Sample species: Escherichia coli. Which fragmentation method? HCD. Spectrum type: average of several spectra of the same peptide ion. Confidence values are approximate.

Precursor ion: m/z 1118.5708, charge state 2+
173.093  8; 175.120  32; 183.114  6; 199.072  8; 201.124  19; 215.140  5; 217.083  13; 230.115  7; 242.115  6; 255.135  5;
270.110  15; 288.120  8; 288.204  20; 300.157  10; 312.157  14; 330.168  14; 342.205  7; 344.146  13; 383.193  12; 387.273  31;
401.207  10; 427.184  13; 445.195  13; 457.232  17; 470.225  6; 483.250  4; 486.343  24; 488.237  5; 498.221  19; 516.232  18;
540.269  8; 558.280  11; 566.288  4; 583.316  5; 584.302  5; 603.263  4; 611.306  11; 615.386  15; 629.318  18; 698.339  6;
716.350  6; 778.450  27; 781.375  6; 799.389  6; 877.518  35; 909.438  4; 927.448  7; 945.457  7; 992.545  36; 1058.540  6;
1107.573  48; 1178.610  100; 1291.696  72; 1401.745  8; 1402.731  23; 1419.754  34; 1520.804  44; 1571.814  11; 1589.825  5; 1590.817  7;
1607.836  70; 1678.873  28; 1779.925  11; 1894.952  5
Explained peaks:
y(1): 175.120
y(2): 288.204
y(3): 387.273
y(4): 486.343
y(5): 615.386
y(6): 778.450
y(7): 877.518
y(8): 992.545
y(9): 1107.573
y(10): 1178.610
y(11): 1291.696
y(12): 1419.754
y(13): 1520.804
y(14): 1607.836
y(15): 1678.873
y(16): 1779.925
y(17): 1894.952
b(3): 342.205
b(4): 457.232
b(5): 558.280
b(6): 629.318
b(7): 716.350
b(9): 945.457
b(10): 1058.540
y(12)-18: 1401.745
y(12)-17: 1402.731
y(14)-18: 1589.825
y(14)-17: 1590.817
b(5)-18: 540.269
b(6)-18: 611.306
b(7)-18: 698.339
b(8)-18: 799.389
b(9)-18: 927.448
a(2): 201.124
internal-TA: 173.093
internal-DT-18: 199.072
internal-DT: 217.083
internal-TQ: 230.115
internal-DTA-18: 270.110
internal-DTA: 288.120
internal-LAD: 300.157
internal-LDT-18: 312.157
internal-LDT: 330.168
internal-DLD: 344.146
internal-LDTA: 401.207
internal-DLDT: 445.195
Top candidate: LDLDTASTQLADDVYEVVLR, probability 0.99
Molecular formula: C97H158N24O36
Calculated mass: 2235.1271 Da
Bond coverage: 17 of 19
Residues whose order the peaks leave open: L1-L3